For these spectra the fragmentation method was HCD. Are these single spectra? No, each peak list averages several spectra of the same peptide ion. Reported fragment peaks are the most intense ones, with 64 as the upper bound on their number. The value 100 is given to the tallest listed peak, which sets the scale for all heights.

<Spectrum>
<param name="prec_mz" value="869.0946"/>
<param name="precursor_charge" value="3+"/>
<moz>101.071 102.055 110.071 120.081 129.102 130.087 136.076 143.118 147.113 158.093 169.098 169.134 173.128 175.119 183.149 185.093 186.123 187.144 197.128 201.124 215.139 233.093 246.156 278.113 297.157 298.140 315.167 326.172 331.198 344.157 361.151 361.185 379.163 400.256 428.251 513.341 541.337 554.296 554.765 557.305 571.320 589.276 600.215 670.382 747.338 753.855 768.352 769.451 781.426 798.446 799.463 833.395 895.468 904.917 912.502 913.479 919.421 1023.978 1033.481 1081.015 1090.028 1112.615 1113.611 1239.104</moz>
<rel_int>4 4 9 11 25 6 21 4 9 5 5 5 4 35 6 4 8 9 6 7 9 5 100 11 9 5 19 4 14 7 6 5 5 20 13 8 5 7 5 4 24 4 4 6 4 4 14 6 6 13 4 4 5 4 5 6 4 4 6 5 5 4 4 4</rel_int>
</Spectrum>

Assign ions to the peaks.
175.119 y1 +R, 246.156 y2 +A, 361.185 y3 +D, 571.320 y5 +PL, 798.446 y7 +NI, 912.502 y8 +N, 1112.615 y10 +SI, 1239.104 y22^2, 186.123 b2 +KG, 315.167 b3 +E, 428.251 b4 +I, 541.337 b5 +L, 670.382 b6 +E, 769.451 b7 +V, 554.765 b10^2 +VSD[+37.9559], 747.338 b13^2 +C[+57.0215]PQ, 158.093 y1-NH3, 344.157 y3-NH3, 554.296 y5-NH3, 781.426 y7-NH3, 895.468 y8-NH3, 1023.978 y18-H2O^2, 1081.015 y19-NH3^2, 169.098 b2-NH3, 297.157 b3-H2O, 298.140 b3-NH3, 400.256 a4, 513.341 a5, 173.128 internal SI-CO, 201.124 internal SI, 326.172 internal PLD, 101.071 imm(Q), 102.055 imm(E), 799.463 y7 M+1, 1113.611 y10 M+1

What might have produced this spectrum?
KGEILEVVSDC[+57.0215]PQSINNIPLDAR, carrying a potassium ion in place of a proton (+37.956 Da) at an undetermined site [near certain, 99%]